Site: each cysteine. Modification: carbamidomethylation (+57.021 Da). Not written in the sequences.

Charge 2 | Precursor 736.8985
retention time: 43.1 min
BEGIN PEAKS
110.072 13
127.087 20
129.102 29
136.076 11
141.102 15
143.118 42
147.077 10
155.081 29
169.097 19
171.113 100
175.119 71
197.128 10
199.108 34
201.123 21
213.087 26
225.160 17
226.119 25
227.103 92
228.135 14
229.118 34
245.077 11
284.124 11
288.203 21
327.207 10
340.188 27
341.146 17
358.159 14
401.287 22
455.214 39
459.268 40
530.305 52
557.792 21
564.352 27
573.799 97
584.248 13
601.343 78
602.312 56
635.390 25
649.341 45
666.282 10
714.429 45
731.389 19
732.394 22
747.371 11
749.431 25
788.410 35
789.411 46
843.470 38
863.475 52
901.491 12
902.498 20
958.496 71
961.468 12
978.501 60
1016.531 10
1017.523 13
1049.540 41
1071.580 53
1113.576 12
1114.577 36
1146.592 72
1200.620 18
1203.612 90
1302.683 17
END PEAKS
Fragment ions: 171.113 is b2 | 573.799 is y10(2+) | 1203.612 is y11 | 1146.592 is y10 | 175.119 is y1 | 978.501 is y8 | 602.312 is y11(2+) | 863.475 is y7 | 143.118 is a2 | 1049.540 is y9 | 155.081 is internal GP | 564.352 is y4 | 226.119 is internal GPA | 749.431 is y6 | 635.390 is y5 | 401.287 is y3 | 288.203 is y2 | 127.087 is internal GP-CO | 169.097 is internal PA | 1302.683 is y12 | 341.146 is internal GPAD | 141.102 is internal PA-CO | 228.135 is internal AVG | 961.468 is y8-NH3 | 284.124 is internal PAD | 136.076 is imm Y | 327.207 is b4
Proposed peptides:
- VAVGPADNNAYLLR - 0.99
Mods: none
Molecular formula: C65H105N19O20
Matched intensity: 48%
Backbone bonds with an ion: 12 of 13
Residues whose order the peaks leave open: V1-A2
Likely co-fragmented peptide: IDEPDLGPCTVVR/2 at m/z 735.87, with 229.118 is b2 | 358.159 is b3 | 455.214 is b4 | 731.389 is y6 | 788.410 is y7 | 901.491 is y8 | 1113.576 is y10

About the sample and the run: Material from Frankia alni ACN14a was analysed. Experimental condition: strain: ACN14a. The digest was prepared with trypsin. Recorded on Q Exactive.